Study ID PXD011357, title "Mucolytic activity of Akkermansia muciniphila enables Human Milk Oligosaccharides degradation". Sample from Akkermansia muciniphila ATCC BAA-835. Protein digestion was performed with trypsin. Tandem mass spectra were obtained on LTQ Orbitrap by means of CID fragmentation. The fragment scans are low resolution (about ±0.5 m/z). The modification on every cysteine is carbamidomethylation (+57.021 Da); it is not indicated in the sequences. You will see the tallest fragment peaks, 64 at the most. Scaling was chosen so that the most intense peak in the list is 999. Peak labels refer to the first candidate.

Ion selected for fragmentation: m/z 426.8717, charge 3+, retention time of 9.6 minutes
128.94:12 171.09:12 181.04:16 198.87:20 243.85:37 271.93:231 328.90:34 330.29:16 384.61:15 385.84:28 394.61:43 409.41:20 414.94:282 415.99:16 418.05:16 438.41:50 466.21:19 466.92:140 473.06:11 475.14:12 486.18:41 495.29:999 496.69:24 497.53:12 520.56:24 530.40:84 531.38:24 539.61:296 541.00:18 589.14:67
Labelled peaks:
- y_5, 530.40
- y_7^2, 394.61
- y_8^2, 438.41
- y_9^2, 466.92
- y_10^2, 495.29
- b_2-H2O, 271.93
- y_5 M+1, 531.38
ID: ECGGSEEAAKIK, 0.99
Modifications: only the fixed ones | Formula: C51H87N15O21S | Theoretical neutral mass: 1277.5922 Da | Matched intensity: 60% | Backbone bonds with an ion: 5 of 11 | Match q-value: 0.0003 | From protein: Methylmalonyl-CoA mutase (Amuc_1984, B2UNS9) | Protein positions: 301-312 | Protein's organism: Akkermansia muciniphila | Order not fixed by the main ion series: E1-C2, A8-K12